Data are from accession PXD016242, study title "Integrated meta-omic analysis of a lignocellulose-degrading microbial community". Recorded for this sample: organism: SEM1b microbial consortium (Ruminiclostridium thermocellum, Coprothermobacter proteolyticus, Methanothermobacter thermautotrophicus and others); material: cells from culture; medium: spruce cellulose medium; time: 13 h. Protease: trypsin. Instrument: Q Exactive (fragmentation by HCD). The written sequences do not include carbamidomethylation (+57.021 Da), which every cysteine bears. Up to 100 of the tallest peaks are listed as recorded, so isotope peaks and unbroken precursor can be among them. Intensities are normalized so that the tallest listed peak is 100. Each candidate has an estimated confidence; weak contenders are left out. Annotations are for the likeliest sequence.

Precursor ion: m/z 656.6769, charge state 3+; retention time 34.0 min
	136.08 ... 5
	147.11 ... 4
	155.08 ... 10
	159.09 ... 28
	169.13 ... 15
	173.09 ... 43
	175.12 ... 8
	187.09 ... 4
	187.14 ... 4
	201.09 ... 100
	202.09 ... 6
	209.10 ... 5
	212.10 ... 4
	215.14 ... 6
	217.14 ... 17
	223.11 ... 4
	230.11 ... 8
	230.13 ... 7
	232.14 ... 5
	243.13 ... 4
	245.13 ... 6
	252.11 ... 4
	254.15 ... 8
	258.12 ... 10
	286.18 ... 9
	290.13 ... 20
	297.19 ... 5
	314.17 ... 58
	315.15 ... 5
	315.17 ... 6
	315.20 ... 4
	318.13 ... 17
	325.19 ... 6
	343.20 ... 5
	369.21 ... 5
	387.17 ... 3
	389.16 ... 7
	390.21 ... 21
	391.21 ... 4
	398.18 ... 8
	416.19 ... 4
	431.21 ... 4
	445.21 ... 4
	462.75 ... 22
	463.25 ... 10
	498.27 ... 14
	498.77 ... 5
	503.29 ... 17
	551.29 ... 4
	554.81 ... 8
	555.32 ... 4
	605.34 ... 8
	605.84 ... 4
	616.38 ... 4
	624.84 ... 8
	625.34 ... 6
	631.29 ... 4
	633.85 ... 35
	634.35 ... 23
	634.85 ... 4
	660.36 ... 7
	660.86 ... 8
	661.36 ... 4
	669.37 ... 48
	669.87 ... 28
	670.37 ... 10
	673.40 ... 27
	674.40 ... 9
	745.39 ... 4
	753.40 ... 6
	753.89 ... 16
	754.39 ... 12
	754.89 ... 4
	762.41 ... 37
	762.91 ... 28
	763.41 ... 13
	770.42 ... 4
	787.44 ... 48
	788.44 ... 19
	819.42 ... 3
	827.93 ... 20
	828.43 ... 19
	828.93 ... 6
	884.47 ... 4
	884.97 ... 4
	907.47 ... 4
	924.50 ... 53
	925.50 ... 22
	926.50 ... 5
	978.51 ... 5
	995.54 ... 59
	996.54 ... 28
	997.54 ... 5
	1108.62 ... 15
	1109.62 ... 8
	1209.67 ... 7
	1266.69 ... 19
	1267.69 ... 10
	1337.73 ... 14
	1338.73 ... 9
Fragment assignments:
175.12: y1 +R
232.14: y2 +G
390.21: y4 +GT
503.29: y5 +L
616.38: y6 +L
673.40: y7 +G
787.44: y8 +N
924.50: y9 +H
462.75: y9++
995.54: y10 +A
498.27: y10++
1108.62: y11 +I
554.81: y11++
1209.67: y12 +T
605.34: y12++
1266.69: y13 +G
633.85: y13++
1337.73: y14 +A
669.37: y14++
762.41: y15++ +W
827.93: y16++ +M
884.47: y17++ +I
201.09: b2 +AE
314.17: b3 +I
445.21: b4 +M
631.29: b5 +W
315.17: y3-H2O
770.42: y8-NH3
907.47: y9-NH3
978.51: y10-NH3
624.84: y13-H2O++
660.36: y14-H2O++
660.86: y14-NH3++
753.40: y15-H2O++
753.89: y15-NH3++
819.42: y16-NH3++
173.09: a2
286.18: a3
187.14: internal-TI-CO
209.10: internal-AH
212.10: internal-AGT-H2O
215.14: internal-TI
217.14: internal-IM-CO
230.11: internal-AGT
230.13: internal-WA-CO
243.13: internal-EI
245.13: internal-IM
252.11: internal-HN
258.12: internal-WA
290.13: internal-MW-CO
315.15: internal-WAG
318.13: internal-MW
343.20: internal-AGTI
389.16: internal-MWA
416.19: internal-WAGT
431.21: internal-IMW
159.09: imm. W
202.09: b2 iso1
391.21: y4 iso1
463.25: y9++ iso1
498.77: y10++ iso1
555.32: y11++ iso1
605.84: y12++ iso1
634.35: y13++ iso1
634.85: y13++ iso2
661.36: y14-NH3++ iso1
669.87: y14++ iso1
670.37: y14++ iso2
674.40: y7 iso1
754.39: y15-NH3++ iso1
754.89: y15-NH3++ iso2
762.91: y15++ iso1
763.41: y15++ iso2
788.44: y8 iso1
828.43: y16++ iso1
828.93: y16++ iso2
884.97: y17++ iso1
925.50: y9 iso1
926.50: y9 iso2
996.54: y10 iso1
997.54: y10 iso2
1109.62: y11 iso1
1267.69: y13 iso1
1338.73: y14 iso1
Candidate peptides:
1. AEIMWAGTIAHNGLLGTGR (99%)
Modifications: none; Formula: C86H138N26O25S; Bond coverage: 16 of 18; From protein: Iron-containing alcohol dehydrogenase (Cthe_0101, A3DBL3); Position in protein: 242-260; Species: Acetivibrio thermocellus; Neutral mass: 1967.009 Da